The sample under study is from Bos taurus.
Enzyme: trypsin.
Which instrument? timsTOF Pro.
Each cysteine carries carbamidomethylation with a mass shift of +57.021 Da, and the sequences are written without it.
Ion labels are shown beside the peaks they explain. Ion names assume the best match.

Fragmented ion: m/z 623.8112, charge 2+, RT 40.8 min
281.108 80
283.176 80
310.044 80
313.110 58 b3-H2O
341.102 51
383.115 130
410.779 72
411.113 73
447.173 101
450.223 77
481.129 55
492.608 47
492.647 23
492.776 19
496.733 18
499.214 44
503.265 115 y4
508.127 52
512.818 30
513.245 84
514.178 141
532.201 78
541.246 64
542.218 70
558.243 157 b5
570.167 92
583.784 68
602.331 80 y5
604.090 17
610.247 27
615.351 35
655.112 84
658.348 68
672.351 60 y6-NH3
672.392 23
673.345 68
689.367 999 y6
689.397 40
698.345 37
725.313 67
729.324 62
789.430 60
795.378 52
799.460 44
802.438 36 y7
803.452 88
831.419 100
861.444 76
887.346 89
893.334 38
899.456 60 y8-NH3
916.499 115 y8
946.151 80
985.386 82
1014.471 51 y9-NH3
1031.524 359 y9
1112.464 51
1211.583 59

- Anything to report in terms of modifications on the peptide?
  No, nothing to report.

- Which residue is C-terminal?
  Arginine [R].

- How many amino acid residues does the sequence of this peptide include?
  11 residues.

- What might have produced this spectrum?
  SQDNISVWAAR
Confidence in the match: 0.99

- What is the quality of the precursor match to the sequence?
  Calculation gives m/z 623.8124, hence an error of -1.9 ppm.

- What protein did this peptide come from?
  Matrilin-4 (MATN4, A0AAA9SCN4), residues 502 to 512.

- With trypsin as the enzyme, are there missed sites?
  No missed sites.